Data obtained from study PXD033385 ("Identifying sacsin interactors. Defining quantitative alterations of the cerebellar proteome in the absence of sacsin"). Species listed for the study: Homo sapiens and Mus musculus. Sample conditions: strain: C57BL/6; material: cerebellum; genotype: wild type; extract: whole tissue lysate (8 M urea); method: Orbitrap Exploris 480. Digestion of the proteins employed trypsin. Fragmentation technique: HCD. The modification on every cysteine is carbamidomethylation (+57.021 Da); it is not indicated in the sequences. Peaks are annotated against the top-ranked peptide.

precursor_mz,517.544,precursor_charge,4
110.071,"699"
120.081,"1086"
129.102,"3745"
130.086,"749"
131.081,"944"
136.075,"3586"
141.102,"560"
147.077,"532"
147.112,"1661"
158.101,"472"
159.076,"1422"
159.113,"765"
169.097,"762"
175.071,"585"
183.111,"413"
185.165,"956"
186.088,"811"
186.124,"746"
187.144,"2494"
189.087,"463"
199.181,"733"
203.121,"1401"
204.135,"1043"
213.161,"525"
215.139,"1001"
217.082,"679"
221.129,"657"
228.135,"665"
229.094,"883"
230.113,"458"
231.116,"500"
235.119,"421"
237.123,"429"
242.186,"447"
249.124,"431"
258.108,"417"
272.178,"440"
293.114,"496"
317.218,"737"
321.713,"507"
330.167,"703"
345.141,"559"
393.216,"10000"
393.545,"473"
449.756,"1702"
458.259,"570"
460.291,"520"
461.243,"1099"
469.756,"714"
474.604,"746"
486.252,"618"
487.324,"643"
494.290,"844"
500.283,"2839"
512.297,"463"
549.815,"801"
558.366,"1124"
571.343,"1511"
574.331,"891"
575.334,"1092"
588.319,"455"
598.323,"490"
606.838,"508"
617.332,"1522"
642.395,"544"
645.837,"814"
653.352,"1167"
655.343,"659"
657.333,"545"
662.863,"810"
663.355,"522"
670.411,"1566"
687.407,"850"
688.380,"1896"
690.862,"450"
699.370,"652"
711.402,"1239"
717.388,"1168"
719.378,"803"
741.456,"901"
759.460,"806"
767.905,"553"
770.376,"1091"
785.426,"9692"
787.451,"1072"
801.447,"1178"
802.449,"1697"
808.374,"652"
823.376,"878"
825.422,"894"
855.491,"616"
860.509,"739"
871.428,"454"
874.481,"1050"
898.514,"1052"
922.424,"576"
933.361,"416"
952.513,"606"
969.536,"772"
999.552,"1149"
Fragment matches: 147.112 is y1, 617.332 is y5, 688.380 is y6, 785.426 is y7, 393.216 is y7^2, 898.514 is y8, 449.756 is y8^2, 999.552 is y9, 500.283 is y9^2, 549.815 is y10^2, 606.838 is y11^2, 699.370 is y13^2, 242.186 is b2, 458.259 is b4, 571.343 is b5, 670.411 is b6, 741.456 is b7, 855.491 is b8, 969.536 is b9, 129.102 is y1-H2O, 130.086 is y1-NH3, 598.323 is y11-NH3^2, 655.343 is y12-NH3^2, 690.862 is y13-NH3^2, 952.513 is b9-NH3, 141.102 is int. PA-CO, 169.097 is int. PA, 185.165 is int. LV-CO, 186.088 is int. AN, 187.144 is int. TL-CO, 189.087 is int. SE-CO, 213.161 is int. LV, 215.139 is int. TL, 217.082 is int. SE, 229.094 is int. NN, 258.108 is int. EQ, 330.167 is int. SEL
Best hit: LKSELVANNVTLPAGEQRK (very high, 99%)
Modifications: none; Molecular formula: C89H155N27O29; Calculated mass: 2066.1484 Da; Intensity explained: 53%
Probably mixed in: SAADLISQAR [z=2] - 159.076 is b2, 230.113 is b3, 345.141 is b4, 461.243 is y4, 574.331 is y5